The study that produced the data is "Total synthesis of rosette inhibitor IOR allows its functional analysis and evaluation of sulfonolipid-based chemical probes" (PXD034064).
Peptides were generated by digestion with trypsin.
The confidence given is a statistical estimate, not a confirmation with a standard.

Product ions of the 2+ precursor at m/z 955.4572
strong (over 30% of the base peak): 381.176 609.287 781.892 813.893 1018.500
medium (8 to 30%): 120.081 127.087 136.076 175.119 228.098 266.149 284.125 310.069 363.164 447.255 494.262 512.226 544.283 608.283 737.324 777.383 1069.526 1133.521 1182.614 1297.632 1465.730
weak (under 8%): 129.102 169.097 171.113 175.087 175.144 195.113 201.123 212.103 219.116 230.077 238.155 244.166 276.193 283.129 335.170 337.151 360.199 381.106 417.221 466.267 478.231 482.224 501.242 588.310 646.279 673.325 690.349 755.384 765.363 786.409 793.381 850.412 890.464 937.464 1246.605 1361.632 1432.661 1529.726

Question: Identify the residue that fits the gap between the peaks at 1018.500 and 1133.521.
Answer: Difference 115.021, in line with aspartate (D) (residue mass 115.027).

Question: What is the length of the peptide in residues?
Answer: 18 residues.

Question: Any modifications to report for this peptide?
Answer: Yes. Modification list: cyclisation to pyroglutamate on the N-terminus and oxidation on M15.

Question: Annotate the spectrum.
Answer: int. PA 169.097 | y1 175.119 | int. PP 195.113 | int. PPA 266.149 | b3 284.125 | y3 360.199 | b4-H2O 363.164 | b4 381.176 | b5 478.231 | int. PPADI 494.262 | y9-NH3++ 501.242 | y5-CH4SO 544.283 | y5 608.283 | int. PPADID 609.287 | b7-H2O 646.279 | y6-CH4SO 673.325 | y6 737.324 | y14++ 765.363 | b8 777.383 | y15-CH4SO++ 781.892 | y7-CH4SO 786.409 | y15++ 813.893 | y7 850.412 | y9 1018.500 | y10-CH4SO 1069.526 | y10 1133.521 | y11-CH4SO 1182.614 | y11 1246.605 | y12-CH4SO 1297.632 | y12 1361.632 | y13 1432.661 | y14-CH4SO 1465.730 | y14 1529.726

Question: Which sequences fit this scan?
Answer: [Gln->pyro-Glu]-QATPPADIDPALETM[Oxidation]ANR - highly likely